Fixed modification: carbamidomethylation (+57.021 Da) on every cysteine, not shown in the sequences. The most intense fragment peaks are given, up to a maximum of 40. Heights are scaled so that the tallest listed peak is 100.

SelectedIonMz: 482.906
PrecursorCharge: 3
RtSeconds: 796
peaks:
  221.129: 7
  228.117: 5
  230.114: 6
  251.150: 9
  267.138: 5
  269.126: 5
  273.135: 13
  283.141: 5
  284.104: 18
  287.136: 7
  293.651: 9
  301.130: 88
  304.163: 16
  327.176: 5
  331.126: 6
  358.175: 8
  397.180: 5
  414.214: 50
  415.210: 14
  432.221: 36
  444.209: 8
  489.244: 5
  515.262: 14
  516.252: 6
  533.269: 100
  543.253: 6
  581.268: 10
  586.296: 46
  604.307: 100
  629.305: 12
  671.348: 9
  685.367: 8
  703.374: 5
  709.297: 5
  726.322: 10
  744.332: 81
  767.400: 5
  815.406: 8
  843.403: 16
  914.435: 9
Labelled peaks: 304.163: y2, 432.221: y3, 533.269: y4, 267.138: y4^2, 604.307: y5, 703.374: y6, 301.130: b2, 414.214: b3, 515.262: b4, 629.305: b6, 744.332: b7, 843.403: b8, 914.435: b9, 287.136: y2-NH3, 586.296: y5-H2O, 293.651: y5-H2O^2, 685.367: y6-H2O, 726.322: b7-H2O, 273.135: a2, 815.406: a8, 230.114: int. TQ, 251.150: int. HL, 331.126: int. TGGD
Interpretation: YHLTGGDVATQER
Reliability: confident, 99%
Modifications: none
Cleavages seen: 9 of 12
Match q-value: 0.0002
Protein: Chymotrypsin-C-like (LOC113512770, A0ABM3MEE9)
Taxon: Galleria mellonella

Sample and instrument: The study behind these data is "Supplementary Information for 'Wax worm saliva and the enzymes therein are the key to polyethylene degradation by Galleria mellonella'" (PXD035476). The sample analysed here came from Galleria mellonella. Conditions of this sample: material: saliva; time: larva; medium: beeswax. The proteins underwent trypsin digestion. Acquisition was done on Q Exactive HF.